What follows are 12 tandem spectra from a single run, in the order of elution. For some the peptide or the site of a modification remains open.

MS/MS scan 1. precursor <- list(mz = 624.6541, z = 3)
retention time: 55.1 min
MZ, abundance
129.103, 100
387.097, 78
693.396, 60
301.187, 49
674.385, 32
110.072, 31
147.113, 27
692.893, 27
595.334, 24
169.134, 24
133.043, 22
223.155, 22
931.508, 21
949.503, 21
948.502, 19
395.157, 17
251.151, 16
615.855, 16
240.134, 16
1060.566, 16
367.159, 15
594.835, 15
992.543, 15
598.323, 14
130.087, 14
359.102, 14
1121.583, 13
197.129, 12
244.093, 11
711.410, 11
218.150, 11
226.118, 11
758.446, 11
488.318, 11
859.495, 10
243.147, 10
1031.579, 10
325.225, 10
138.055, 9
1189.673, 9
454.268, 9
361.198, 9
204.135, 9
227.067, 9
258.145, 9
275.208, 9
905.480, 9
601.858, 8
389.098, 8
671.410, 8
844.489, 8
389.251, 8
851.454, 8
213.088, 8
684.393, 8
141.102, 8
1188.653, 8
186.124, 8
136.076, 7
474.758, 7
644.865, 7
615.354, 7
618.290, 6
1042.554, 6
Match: HIQETGKEPDIEYIAK isolated at M+1 (70%)
Ions assigned: 110.072 -> imm. H, 129.103 -> y1-H2O, 130.087 -> y1-NH3, 136.076 -> imm. Y, 147.113 -> y1, 218.150 -> y2, 223.155 -> a2, 251.151 -> b2, 361.198 -> b3-H2O, 474.758 -> y8(2+), 851.454 -> y7, 948.502 -> y8, 949.503 -> y8 isotope

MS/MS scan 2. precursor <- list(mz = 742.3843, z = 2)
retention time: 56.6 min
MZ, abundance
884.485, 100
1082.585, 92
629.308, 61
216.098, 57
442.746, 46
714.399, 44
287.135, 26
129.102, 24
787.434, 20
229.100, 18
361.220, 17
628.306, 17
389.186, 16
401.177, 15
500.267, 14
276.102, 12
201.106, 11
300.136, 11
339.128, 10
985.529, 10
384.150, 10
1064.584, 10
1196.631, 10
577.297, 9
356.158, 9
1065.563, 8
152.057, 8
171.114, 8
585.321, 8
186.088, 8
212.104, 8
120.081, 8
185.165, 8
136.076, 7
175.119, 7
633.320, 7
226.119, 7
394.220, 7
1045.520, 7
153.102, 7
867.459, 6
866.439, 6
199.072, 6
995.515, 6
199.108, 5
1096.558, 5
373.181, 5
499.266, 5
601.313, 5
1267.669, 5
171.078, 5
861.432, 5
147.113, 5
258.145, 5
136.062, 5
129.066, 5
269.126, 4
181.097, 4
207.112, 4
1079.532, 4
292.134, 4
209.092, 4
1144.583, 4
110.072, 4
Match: TNANPTPPITDSVR isolated at M+1 (99%)
Ions assigned: 171.114 -> int(PT-CO), 175.119 -> y1, 181.097 -> int(PT-H2O), 186.088 -> int(NA), 199.072 -> b2-NH3, 199.108 -> int(PT), 212.104 -> int(NP), 216.098 -> b2, 269.126 -> b3-H2O, 287.135 -> b3, 361.220 -> y3, 373.181 -> a4, 384.150 -> b4-NH3, 394.220 -> y7(2+), 401.177 -> b4, 442.746 -> y8(2+), 577.297 -> y5, 787.434 -> y7, 867.459 -> y8-NH3, 884.485 -> y8, 985.529 -> y9, 1064.584 -> y10-H2O, 1065.563 -> y10-NH3, 1082.585 -> y10, 1196.631 -> y11, 1267.669 -> y12

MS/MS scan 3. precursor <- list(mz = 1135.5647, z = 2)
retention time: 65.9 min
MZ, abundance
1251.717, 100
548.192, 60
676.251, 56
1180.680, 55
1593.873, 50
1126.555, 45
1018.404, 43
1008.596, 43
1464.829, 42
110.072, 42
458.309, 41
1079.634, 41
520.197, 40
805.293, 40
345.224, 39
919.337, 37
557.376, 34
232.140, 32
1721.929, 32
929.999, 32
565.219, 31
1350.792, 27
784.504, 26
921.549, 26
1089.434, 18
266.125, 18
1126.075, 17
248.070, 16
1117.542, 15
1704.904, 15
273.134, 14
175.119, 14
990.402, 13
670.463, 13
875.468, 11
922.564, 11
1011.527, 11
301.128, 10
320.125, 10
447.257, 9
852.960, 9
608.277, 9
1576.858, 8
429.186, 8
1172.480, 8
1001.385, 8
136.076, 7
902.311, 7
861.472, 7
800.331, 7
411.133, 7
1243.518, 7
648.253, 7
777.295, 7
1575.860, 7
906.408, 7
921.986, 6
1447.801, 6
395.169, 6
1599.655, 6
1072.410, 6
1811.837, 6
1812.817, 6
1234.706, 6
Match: SC(cam)YHQENVATASHNIVILGR isolated at M+1 (99%)
Ions assigned: 110.072 -> imm. H, 136.076 -> imm. Y, 175.119 -> y1, 232.140 -> y2, 248.070 -> b2, 266.125 -> int(HQ), 273.134 -> int(YH-CO), 301.128 -> int(YH), 345.224 -> y3, 395.169 -> int(HQE), 411.133 -> b3, 429.186 -> int(YHQ), 458.309 -> y4, 520.197 -> a4, 548.192 -> b4, 557.376 -> y5, 648.253 -> a5, 670.463 -> y6, 676.251 -> b5, 777.295 -> a6, 784.504 -> y7, 800.331 -> b14(2+), 805.293 -> b6, 852.960 -> y16-NH3(2+), 861.472 -> y16(2+), 902.311 -> b7-NH3, 906.408 -> b16(2+), 919.337 -> b7, 929.999 -> y17(2+), 1001.385 -> b8-NH3, 1008.596 -> y9, 1011.527 -> y18(2+), 1018.404 -> b8, 1072.410 -> b9-NH3, 1079.634 -> y10, 1089.434 -> b9, 1126.555 -> precursor-NH3(2+), 1172.480 -> b10-H2O, 1180.680 -> y11, 1243.518 -> b11-H2O, 1251.717 -> y12, 1350.792 -> y13, 1447.801 -> y14-NH3, 1464.829 -> y14, 1575.860 -> y15-H2O, 1576.858 -> y15-NH3, 1593.873 -> y15, 1599.655 -> b14, 1704.904 -> y16-NH3, 1721.929 -> y16

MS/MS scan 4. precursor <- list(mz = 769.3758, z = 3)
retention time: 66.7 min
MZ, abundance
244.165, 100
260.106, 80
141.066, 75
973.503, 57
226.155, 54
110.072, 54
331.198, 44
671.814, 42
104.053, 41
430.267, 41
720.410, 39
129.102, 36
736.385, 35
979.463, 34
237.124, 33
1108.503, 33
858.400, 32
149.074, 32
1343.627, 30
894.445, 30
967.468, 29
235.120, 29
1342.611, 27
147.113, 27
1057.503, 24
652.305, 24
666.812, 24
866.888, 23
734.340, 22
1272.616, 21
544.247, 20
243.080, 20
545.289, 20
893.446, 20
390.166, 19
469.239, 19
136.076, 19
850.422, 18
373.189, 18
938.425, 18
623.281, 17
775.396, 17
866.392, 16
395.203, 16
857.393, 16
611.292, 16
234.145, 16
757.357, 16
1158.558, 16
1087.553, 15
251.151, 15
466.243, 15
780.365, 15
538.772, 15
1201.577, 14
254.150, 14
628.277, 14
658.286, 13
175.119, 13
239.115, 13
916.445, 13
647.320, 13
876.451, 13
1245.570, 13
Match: MQLTHLNEHNNPTMVDVSPK isolated at M+1 (99%)
Ions assigned: 104.053 -> imm. M, 110.072 -> imm. H, 129.102 -> y1-H2O, 147.113 -> y1, 226.155 -> y2-H2O, 239.115 -> int(TH), 243.080 -> b2-NH3, 244.165 -> y2, 251.151 -> int(HL), 260.106 -> b2, 331.198 -> y3, 373.189 -> b3, 430.267 -> y4, 466.243 -> int(THLN), 544.247 -> b9-NH3(2+), 545.289 -> y5, 611.292 -> b5, 658.286 -> b11-NH3(2+), 666.812 -> b11(2+), 734.340 -> y13(2+), 757.357 -> b13-NH3(2+), 775.396 -> y7, 876.451 -> y8, 916.445 -> y16(2+), 938.425 -> b16(2+), 967.468 -> b8, 973.503 -> y9, 979.463 -> b17-NH3(2+), 1087.553 -> y10, 1201.577 -> y11

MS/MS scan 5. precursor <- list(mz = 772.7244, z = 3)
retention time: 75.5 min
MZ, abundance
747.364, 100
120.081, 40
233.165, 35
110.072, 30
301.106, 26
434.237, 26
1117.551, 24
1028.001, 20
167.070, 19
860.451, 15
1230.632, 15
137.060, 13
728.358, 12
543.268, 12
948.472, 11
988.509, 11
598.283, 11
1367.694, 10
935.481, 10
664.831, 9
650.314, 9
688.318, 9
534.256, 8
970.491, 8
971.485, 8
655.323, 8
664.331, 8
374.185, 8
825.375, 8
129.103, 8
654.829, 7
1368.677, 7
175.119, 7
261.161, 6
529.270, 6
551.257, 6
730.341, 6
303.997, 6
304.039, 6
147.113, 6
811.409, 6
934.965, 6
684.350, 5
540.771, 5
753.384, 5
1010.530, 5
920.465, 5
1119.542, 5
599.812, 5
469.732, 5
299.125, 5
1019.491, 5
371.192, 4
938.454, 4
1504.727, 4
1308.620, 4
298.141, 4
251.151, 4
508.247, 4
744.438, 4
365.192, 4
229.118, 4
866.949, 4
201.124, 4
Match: FLN(deam)AHNLHHIEQIPTDSTAR isolated at M+1 (65%); FLNAHN(deam)LHHIEQIPTDSTAR isolated at M+1 (25%)
Ions assigned (top candidate): 110.072 -> imm. H, 120.081 -> imm. F, 175.119 -> y1, 201.124 -> int(LN(deam)-CO), 229.118 -> int(LN(deam)), 233.165 -> a2, 251.151 -> int(LH), 261.161 -> b2, 365.192 -> int(HNL), 371.192 -> int(IEQ), 374.185 -> y7(2+), 434.237 -> y4, 534.256 -> b9-H2O(2+), 543.268 -> b9(2+), 599.812 -> b10(2+), 650.314 -> y6, 655.323 -> b11-H2O(2+), 664.331 -> b11(2+), 664.831 -> b11(2+) isotope, 684.350 -> y12(2+), 728.358 -> b12(2+), 730.341 -> y7-NH3, 747.364 -> y7, 811.409 -> b7, 860.451 -> y8, 934.965 -> y16(2+), 948.472 -> b8, 970.491 -> y17(2+), 971.485 -> y9-NH3, 988.509 -> y9, 1019.491 -> y18-NH3(2+), 1028.001 -> y18(2+), 1117.551 -> y10, 1230.632 -> y11, 1367.694 -> y12

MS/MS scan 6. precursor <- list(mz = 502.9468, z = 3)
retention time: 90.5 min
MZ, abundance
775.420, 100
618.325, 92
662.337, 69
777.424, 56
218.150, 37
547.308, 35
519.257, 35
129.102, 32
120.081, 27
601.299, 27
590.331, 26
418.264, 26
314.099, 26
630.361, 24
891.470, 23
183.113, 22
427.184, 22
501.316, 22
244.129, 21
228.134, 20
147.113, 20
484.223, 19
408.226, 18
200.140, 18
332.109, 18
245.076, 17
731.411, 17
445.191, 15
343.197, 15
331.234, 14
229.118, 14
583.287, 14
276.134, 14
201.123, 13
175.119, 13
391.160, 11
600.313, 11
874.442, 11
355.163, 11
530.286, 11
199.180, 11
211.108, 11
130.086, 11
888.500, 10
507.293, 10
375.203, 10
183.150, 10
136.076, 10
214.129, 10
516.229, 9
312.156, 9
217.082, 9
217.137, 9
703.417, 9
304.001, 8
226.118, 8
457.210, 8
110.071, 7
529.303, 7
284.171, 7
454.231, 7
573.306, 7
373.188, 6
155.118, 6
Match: KDFQVILDESLAK isolated at M+1 (99%)
Ions assigned: 120.081 -> imm. F, 129.102 -> y1-H2O, 130.086 -> y1-NH3, 147.113 -> y1, 200.140 -> y2-H2O, 201.123 -> y2-NH3, 217.082 -> int(ES), 218.150 -> y2, 226.118 -> b2-H2O, 228.134 -> int(QV), 229.118 -> int(LD), 244.129 -> b2, 245.076 -> int(DE), 276.134 -> int(FQ), 314.099 -> int(DES-H2O), 331.234 -> y3, 332.109 -> int(DES), 373.188 -> b3-H2O, 375.203 -> int(FQV), 391.160 -> int(DFQ), 418.264 -> y4, 445.191 -> int(LDES), 519.257 -> b4, 529.303 -> y5-H2O, 530.286 -> y5-NH3, 547.308 -> y5, 590.331 -> a5, 600.313 -> b5-H2O, 601.299 -> b5-NH3, 618.325 -> b5, 662.337 -> y6, 703.417 -> a6, 731.411 -> b6, 775.420 -> y7, 888.500 -> y8

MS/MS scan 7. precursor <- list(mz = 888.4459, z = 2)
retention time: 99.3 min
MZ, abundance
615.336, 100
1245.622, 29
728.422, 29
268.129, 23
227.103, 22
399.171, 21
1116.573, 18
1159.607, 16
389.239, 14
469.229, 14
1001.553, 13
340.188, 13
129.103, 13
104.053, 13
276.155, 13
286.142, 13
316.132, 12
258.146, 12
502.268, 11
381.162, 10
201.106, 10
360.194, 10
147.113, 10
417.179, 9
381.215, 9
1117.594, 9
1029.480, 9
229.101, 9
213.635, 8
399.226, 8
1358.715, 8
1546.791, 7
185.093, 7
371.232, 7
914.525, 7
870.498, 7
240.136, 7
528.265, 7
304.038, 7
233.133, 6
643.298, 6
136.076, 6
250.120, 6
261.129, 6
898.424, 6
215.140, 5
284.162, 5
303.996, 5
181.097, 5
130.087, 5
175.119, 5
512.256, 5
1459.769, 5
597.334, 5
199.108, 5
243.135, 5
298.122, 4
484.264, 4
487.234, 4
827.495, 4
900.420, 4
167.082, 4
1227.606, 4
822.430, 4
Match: MPSTIEDSSVLPEIEK isolated at M+1 (99%)
Ions assigned: 104.053 -> imm. M, 129.103 -> y1-H2O, 130.087 -> y1-NH3, 147.113 -> y1, 167.082 -> int(PS-H2O), 185.093 -> int(PS), 199.108 -> int(PE-CO), 201.106 -> a2, 215.140 -> int(TI), 227.103 -> int(PE), 229.101 -> b2, 243.135 -> int(IE), 258.146 -> y2-H2O, 268.129 -> int(PST-H2O), 276.155 -> y2, 286.142 -> int(PST), 298.122 -> b3-H2O, 316.132 -> b3, 340.188 -> int(LPE), 371.232 -> y3-H2O, 389.239 -> y3, 399.171 -> b4-H2O, 399.226 -> int(PSTI), 417.179 -> b4, 469.229 -> int(PEIE), 512.256 -> b5-H2O, 528.265 -> int(PSTIE), 597.334 -> y5-H2O, 615.336 -> y5, 643.298 -> int(PSTIED), 728.422 -> y6, 822.430 -> y15(2+), 827.495 -> y7, 914.525 -> y8, 1001.553 -> y9, 1116.573 -> y10, 1227.606 -> y11-H2O, 1245.622 -> y11, 1358.715 -> y12, 1459.769 -> y13, 1546.791 -> y14

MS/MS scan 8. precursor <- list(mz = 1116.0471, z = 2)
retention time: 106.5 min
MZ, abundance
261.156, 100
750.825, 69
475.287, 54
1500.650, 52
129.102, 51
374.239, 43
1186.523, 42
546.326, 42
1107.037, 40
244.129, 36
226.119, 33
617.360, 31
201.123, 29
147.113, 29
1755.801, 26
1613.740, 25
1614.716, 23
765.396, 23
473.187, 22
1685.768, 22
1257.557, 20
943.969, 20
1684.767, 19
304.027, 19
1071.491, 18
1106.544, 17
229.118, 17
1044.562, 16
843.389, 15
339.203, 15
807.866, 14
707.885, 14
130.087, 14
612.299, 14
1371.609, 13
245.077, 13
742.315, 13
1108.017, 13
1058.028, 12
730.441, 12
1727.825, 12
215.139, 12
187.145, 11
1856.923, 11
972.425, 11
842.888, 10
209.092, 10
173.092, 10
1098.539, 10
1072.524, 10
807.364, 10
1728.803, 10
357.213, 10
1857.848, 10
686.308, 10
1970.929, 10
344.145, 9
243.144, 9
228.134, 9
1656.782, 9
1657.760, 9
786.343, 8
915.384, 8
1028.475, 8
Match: DIDELN(deam)DRVDANELAATLNK isolated at M+1 (90%)
Ions assigned: 129.102 -> y1-H2O, 130.087 -> y1-NH3, 147.113 -> y1, 173.092 -> int(AT), 187.145 -> int(TL-CO), 201.123 -> a2, 215.139 -> int(TL), 228.134 -> int(LN), 229.118 -> b2, 243.144 -> y2-H2O, 244.129 -> y2-NH3, 245.077 -> int(DE), 261.156 -> y2, 344.145 -> b3, 357.213 -> y3-NH3, 374.239 -> y3, 473.187 -> b4, 475.287 -> y4, 546.326 -> y5, 617.360 -> y6, 686.308 -> b12(2+), 707.885 -> y13(2+), 730.441 -> y7, 742.315 -> b13-NH3(2+), 750.825 -> b13(2+), 765.396 -> y14(2+), 807.364 -> b14(2+), 807.866 -> b14(2+) isotope, 842.888 -> b15(2+), 843.389 -> b15(2+) isotope, 943.969 -> y17(2+), 972.425 -> b8, 1044.562 -> y10, 1058.028 -> y19(2+), 1071.491 -> b9, 1106.544 -> precursor-H2O(2+), 1107.037 -> precursor-NH3(2+), 1186.523 -> b10, 1257.557 -> b11, 1371.609 -> b12, 1500.650 -> b13, 1613.740 -> b14, 1684.767 -> b15, 1685.768 -> b15 isotope, 1755.801 -> b16

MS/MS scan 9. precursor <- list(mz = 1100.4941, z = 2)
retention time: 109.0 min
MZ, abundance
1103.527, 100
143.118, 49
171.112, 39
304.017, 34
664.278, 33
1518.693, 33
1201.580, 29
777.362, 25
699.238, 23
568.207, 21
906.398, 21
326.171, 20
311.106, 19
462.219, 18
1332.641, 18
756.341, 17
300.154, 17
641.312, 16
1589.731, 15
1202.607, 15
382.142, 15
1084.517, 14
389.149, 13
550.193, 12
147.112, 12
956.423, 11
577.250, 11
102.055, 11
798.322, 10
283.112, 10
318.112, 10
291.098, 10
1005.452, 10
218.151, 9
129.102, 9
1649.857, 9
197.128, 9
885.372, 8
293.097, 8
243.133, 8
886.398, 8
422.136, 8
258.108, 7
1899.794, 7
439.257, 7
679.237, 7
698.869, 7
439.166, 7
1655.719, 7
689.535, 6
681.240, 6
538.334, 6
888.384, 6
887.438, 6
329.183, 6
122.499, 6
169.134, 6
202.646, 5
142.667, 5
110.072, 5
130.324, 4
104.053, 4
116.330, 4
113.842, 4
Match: GLEYM(ox)AGEMVPVELSDDEAK isolated at M+1 (99%)
Ions assigned: 102.055 -> imm. E, 104.053 -> imm. M, 129.102 -> y1-H2O, 143.118 -> a2, 147.112 -> y1, 171.112 -> b2, 218.151 -> y2, 258.108 -> int(AGE), 300.154 -> b3, 318.112 -> int(GEM), 326.171 -> int(PVE), 329.183 -> y3-H2O, 382.142 -> int(YM(ox)A), 389.149 -> int(AGEM), 439.166 -> int(YM(ox)AG), 439.257 -> int(PVEL), 462.219 -> y4, 577.250 -> y5, 641.312 -> int(PVELSD), 664.278 -> y6, 777.362 -> y7, 888.384 -> y8-H2O, 906.398 -> y8, 1084.517 -> y10-H2O, 1201.580 -> y11, 1332.641 -> y12, 1518.693 -> y14, 1589.731 -> y15

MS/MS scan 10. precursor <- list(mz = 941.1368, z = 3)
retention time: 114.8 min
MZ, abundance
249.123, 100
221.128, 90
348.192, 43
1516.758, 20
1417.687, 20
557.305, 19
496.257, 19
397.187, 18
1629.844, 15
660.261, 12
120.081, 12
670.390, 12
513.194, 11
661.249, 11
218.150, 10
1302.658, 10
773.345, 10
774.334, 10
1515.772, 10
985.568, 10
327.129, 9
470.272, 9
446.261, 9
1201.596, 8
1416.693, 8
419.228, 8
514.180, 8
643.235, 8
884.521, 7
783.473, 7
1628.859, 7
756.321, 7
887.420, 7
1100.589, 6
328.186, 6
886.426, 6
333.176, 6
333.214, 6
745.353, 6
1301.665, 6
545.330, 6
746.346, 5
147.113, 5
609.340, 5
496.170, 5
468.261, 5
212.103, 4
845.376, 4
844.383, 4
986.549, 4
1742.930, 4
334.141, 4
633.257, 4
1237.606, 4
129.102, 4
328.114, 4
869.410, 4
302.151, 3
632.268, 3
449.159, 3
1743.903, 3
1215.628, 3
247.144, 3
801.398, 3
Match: TFVAPNDGEFIIVDSN(deam)DTTLLSHSVK isolated at M+1 (90%)
Ions assigned: 120.081 -> imm. F, 129.102 -> y1-H2O, 147.113 -> y1, 212.103 -> int(PN), 221.128 -> a2, 247.144 -> int(FV), 249.123 -> b2, 327.129 -> int(PND), 328.186 -> int(IVD), 333.214 -> y3, 334.141 -> int(GEF), 348.192 -> b3, 419.228 -> b4, 470.272 -> y4, 513.194 -> int(PNDGE), 557.305 -> y5, 660.261 -> int(PNDGEF), 670.390 -> y6, 745.353 -> b7, 783.473 -> y7, 884.521 -> y8, 985.568 -> y9, 1100.589 -> y10, 1201.596 -> y22(2+), 1215.628 -> y11, 1302.658 -> y12, 1417.687 -> y13, 1516.758 -> y14, 1629.844 -> y15, 1742.930 -> y16

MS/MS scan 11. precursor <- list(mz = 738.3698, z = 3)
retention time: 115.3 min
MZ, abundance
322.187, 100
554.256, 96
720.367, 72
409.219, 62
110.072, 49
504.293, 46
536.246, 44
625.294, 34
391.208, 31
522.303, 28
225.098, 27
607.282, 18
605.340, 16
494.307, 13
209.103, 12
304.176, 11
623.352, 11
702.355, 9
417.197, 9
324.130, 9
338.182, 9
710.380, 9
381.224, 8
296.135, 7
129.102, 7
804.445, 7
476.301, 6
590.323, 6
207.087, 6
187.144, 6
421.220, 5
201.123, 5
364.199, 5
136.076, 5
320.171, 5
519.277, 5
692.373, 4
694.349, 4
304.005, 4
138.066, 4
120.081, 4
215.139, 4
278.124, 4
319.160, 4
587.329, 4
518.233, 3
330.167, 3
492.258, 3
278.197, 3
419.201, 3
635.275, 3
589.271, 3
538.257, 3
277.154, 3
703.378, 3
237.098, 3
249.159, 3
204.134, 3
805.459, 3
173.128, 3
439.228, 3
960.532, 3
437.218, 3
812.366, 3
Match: YLYAQAIN(deam)DEAGVTLASIDGK (40%); YLYAQ(deam)AINDEAGVTLASIDGK (10%)
Ions assigned (top candidate): 129.102 -> y1-H2O, 136.076 -> imm. Y, 204.134 -> y2, 249.159 -> a2, 277.154 -> b2, 319.160 -> y3, 519.277 -> y5, 804.445 -> y8, 960.532 -> y10

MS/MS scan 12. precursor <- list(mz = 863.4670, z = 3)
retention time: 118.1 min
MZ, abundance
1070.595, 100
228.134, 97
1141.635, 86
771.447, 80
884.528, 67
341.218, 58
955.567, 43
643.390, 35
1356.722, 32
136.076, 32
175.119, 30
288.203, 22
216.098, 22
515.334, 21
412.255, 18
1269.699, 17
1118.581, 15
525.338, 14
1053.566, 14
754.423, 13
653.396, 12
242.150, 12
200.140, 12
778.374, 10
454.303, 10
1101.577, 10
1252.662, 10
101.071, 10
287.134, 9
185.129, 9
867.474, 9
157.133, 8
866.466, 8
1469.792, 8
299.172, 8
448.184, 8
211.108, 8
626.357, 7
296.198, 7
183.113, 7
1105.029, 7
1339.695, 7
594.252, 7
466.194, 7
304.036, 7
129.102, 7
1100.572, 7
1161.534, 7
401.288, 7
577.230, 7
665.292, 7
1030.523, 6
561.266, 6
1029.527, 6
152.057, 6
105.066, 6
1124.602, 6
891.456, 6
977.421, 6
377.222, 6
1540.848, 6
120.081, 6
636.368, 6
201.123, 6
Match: LNILAQSGSYALSQAN(deam)AIQQNILR isolated at M+1 (90%)
Ions assigned: 101.071 -> imm. Q, 136.076 -> imm. Y, 157.133 -> int(LA-CO), 175.119 -> y1, 183.113 -> int(LS-H2O), 185.129 -> int(LA), 200.140 -> a2, 201.123 -> int(LS), 211.108 -> b2-NH3, 216.098 -> int(QS), 228.134 -> b2, 242.150 -> int(IQ), 287.134 -> int(AQS), 288.203 -> y2, 341.218 -> b3, 401.288 -> y3, 412.255 -> int(NILA), 454.303 -> b4, 515.334 -> y4, 525.338 -> b5, 626.357 -> y5-NH3, 636.368 -> b6-NH3, 643.390 -> y5, 653.396 -> b6, 754.423 -> y6-NH3, 771.447 -> y6, 866.466 -> b9-H2O, 867.474 -> b9-H2O isotope, 884.528 -> y7, 955.567 -> y8, 1029.527 -> b10-H2O, 1030.523 -> b10-NH3, 1053.566 -> y9-NH3, 1070.595 -> y9, 1100.572 -> b11-H2O, 1101.577 -> b11-H2O isotope, 1118.581 -> b11, 1124.602 -> y10-NH3, 1141.635 -> y10, 1252.662 -> y11-NH3, 1269.699 -> y11, 1339.695 -> y12-NH3, 1356.722 -> y12, 1469.792 -> y13, 1540.848 -> y14

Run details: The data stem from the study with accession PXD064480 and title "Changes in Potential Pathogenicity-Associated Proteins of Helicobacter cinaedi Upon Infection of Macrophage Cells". The sample comes from Helicobacter cinaedi CCUG 18818 = ATCC BAA-847. Sample details: strain: ATCC BAA-847. Proteins were subjected to digestion with trypsin. For these measurements the instrument was Q Exactive HF.